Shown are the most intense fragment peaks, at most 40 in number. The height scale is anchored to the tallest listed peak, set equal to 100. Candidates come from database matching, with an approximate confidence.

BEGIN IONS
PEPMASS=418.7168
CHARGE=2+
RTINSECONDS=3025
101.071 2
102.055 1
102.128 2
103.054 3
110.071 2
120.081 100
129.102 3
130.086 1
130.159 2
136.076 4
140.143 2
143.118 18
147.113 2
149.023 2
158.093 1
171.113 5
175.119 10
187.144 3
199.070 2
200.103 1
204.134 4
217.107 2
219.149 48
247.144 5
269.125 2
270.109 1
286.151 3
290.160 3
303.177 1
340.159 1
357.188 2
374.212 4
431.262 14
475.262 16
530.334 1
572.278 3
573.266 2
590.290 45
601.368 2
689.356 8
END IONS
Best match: FVDTAQR
How sure: confident, 99%
Also possible: -
Elemental formula: C36H57N11O12 | Error: +0.3 ppm | Matched intensity: 75% | Organism: Homo sapiens | Specificity: one end was not made by the enzyme | Order not shown by the fragments: none
Matched peaks: 101.071 imm(Q), 120.081 imm(F), 158.093 y1-NH3, 175.119 y1, 200.103 int. AQ, 219.149 a2, 247.144 b2, 286.151 y2-NH3, 303.177 y2, 357.188 y3-NH3, 374.212 y3, 475.262 y4, 572.278 y5-H2O, 573.266 y5-NH3, 590.290 y5, 689.356 y6

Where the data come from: The sample material stems from Homo sapiens. Conditions of this sample: material: skin stratum corneum (tape strip); clinical group: normal skin. The peptides come from proteins digested with trypsin. Acquisition details: instrument Q Exactive, fragmentation HCD.